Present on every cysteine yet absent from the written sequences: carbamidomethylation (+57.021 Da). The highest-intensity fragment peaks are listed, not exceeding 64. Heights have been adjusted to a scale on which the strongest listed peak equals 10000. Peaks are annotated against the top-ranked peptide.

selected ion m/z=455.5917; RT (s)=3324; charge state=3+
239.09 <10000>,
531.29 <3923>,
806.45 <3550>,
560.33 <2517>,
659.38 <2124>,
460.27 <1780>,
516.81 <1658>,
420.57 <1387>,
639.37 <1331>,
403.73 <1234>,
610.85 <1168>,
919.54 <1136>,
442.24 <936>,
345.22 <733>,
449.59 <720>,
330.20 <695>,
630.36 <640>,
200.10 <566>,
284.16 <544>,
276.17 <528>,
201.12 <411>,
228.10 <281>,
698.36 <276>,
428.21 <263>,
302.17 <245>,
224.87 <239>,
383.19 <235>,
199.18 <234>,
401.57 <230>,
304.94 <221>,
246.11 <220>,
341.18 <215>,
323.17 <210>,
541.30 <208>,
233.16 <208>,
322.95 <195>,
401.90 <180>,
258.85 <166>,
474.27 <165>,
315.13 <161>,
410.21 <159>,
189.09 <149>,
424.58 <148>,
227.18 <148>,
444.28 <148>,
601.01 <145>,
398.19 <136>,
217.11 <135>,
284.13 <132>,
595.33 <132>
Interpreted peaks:
345.22	y(3) +GLR
474.27	y(4) +E
531.29	y(5) +G
659.38	y(6) +K
330.20	y(6)²⁺
806.45	y(7) +F
403.73	y(7)²⁺
919.54	y(8) +I
460.27	y(8)²⁺
516.81	y(9)²⁺ +L
560.33	y(10)²⁺ +S
610.85	y(11)²⁺ +T
639.37	y(12)²⁺ +G
246.11	b(3) +SGT
630.36	y(12)-H2O²⁺
228.10	b(3)-H2O
315.13	b(4)-H2O
428.21	b(5)-H2O
541.30	b(6)-H2O
449.59	p-H2O³⁺
189.09	int(TS)
199.18	int(LI-CO)
201.12	int(SL)
227.18	int(LI)
276.17	int(FK)
284.16	int(TSL-H2O)
302.17	int(TSL)
Interpretation: SGTSLIFKGEGLR
Estimated confidence: confident
PTMs: none | Molecular formula: C60H101N17O19 | Theoretical neutral mass: 1363.7460 Da | Precursor error: +5.3 ppm | Explained intensity: 62% | Protein: Reelin (RELN, P78509) | Organism: Homo sapiens

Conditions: Species of origin: Homo sapiens. Recorded for this sample: material: cerebrospinal fluid microvesicles. Digestion enzyme: trypsin. Method used for fragmentation: HCD.